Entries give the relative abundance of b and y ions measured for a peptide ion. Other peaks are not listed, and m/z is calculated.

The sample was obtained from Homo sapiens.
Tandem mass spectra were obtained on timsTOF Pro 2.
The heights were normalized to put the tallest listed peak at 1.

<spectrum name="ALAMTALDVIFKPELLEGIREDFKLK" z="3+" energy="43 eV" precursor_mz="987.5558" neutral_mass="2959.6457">
<mzs>260.197 535.360 553.322 559.291 672.375 843.975 886.470 908.022 981.557 1145.146 1201.688 1234.679 1237.207 1287.731 1407.777</mzs>
<intensities>0.89 0.65 1.00 0.44 0.34 0.50 0.43 0.68 0.59 0.43 0.59 0.66 0.59 0.26 0.62</intensities>
<assignment>"y2" "y4" "y9++" "b6" "b7" "y14++" "b9" "y15++" "y16++" "y19++" "y20++" "y10" "y21++" "y22++" "b25++"</assignment>
</spectrum>

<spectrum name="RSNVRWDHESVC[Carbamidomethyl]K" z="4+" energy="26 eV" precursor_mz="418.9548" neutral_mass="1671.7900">
<mzs>307.143 358.183 406.212 457.252 457.733 493.244 526.263 590.784 608.780 622.286 634.300 658.314 683.834 759.345 914.459 1180.561</mzs>
<intensities>0.26 0.12 0.10 0.07 1.00 0.11 0.26 0.12 0.14 0.20 0.12 0.09 0.10 0.07 0.08 0.04</intensities>
<assignment>"y2" "b3" "y3" "b4" "b7++" "y4" "b8++" "b9++" "y9++" "y5" "b10++" "y10++" "b11++" "y6" "b7" "b9"</assignment>
</spectrum>

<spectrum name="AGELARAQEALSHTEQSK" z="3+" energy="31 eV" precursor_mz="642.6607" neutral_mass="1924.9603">
<mzs>371.193 408.696 463.738 499.257 500.757 565.278 592.294 598.331 629.307 664.826 669.368 729.353 782.889 797.426 816.385 834.937 890.435 926.469 927.969 929.469 997.506 1000.506 1110.590 1129.548</mzs>
<intensities>0.70 0.84 1.00 0.69 0.83 0.27 0.71 0.43 0.77 0.98 0.50 0.16 0.91 0.58 0.65 0.83 0.67 0.47 0.62 0.56 0.86 0.73 0.27 0.57</intensities>
<assignment>"b4" "y7++" "b9++" "b10++" "y9++" "y10++" "y5" "b6" "y11++" "y12++" "b7" "y6" "b15++" "b8" "y7" "y15++" "b17++" "b9" "y17++" "y8" "b10" "y9" "b11" "y10"</assignment>
</spectrum>

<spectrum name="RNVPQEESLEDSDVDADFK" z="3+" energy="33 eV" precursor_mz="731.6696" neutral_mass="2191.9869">
<mzs>294.181 362.690 370.220 467.272 470.728 480.245 591.791 595.331 694.341 724.374 750.334 799.839 809.368 853.416 896.400 912.395 940.448 1011.427 1053.532 1140.469 1182.575 1253.553 1340.585 1469.628</mzs>
<intensities>0.63 0.77 0.95 0.45 0.71 0.43 0.62 1.00 0.52 0.49 0.22 0.42 0.25 0.47 0.65 0.46 0.47 0.67 0.42 0.67 0.13 0.33 0.29 0.11</intensities>
<assignment>"y2" "b6++" "b3" "b4" "b8++" "y4" "b10++" "b5" "y6" "b6" "b13++" "y14++" "y7" "b7" "y8" "y16++" "b8" "y9" "b9" "y10" "b10" "y11" "y12" "y13"</assignment>
</spectrum>

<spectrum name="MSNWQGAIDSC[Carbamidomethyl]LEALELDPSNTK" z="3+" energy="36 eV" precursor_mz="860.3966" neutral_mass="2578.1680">
<mzs>362.203 449.235 519.202 544.285 546.288 608.806 647.261 661.315 704.282 774.399 775.319 888.403 903.442 938.454 966.965 1003.430 1016.526 1087.563 1090.462 1216.606 1250.493 1329.690 1363.577 1492.620 1563.657</mzs>
<intensities>0.38 0.37 0.61 0.31 0.88 0.39 0.49 0.38 0.24 1.00 0.30 0.39 0.40 0.34 0.13 0.28 0.74 0.20 0.26 0.44 0.05 0.36 0.21 0.28 0.32</intensities>
<assignment>"y3" "y4" "b4" "y10++" "y5" "y11++" "b5" "y6" "b6" "y7" "b7" "b8" "y8" "y17++" "y18++" "b9" "y9" "y10" "b10" "y11" "b11" "y12" "b12" "b13" "b14"</assignment>
</spectrum>

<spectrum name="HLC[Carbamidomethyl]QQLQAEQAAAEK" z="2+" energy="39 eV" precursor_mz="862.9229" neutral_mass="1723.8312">
<mzs>251.150 276.155 347.193 411.181 489.267 539.240 617.325 667.298 746.368 780.382 817.405 945.464 979.478 1058.548 1108.520 1186.606 1314.665</mzs>
<intensities>0.55 0.88 0.79 0.64 1.00 0.67 0.59 0.88 0.35 0.16 0.41 0.56 0.46 0.56 0.17 0.74 0.42</intensities>
<assignment>"b2" "y2" "y3" "b3" "y5" "b4" "y6" "b5" "y7" "b6" "y8" "y9" "b8" "y10" "b9" "y11" "y12"</assignment>
</spectrum>

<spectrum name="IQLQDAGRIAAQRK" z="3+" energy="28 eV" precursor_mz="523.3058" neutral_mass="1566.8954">
<mzs>242.150 450.280 485.799 543.312 569.322 573.347 598.320 607.342 663.884 686.431 711.402 727.913 1326.760</mzs>
<intensities>0.14 0.12 0.10 0.26 0.14 0.08 0.15 0.14 1.00 0.10 0.07 0.13 0.08</intensities>
<assignment>"b2" "y8++" "y9++" "y10++" "b11++" "y5" "b5" "y11++" "y12++" "y6" "b13++" "y13++" "y12"</assignment>
</spectrum>

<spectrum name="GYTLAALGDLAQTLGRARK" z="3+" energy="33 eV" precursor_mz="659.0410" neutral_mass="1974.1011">
<mzs>322.140 401.256 557.346 614.860 643.370 699.912 735.431 770.950 801.505 827.492 878.015 959.547 1469.855</mzs>
<intensities>0.41 0.35 0.59 0.38 0.97 0.22 0.55 1.00 0.36 0.35 0.22 0.22 0.16</intensities>
<assignment>"b3" "y7++" "y10++" "y11++" "y12++" "y13++" "y14++" "y15++" "y7" "y16++" "y17++" "y18++" "y14"</assignment>
</spectrum>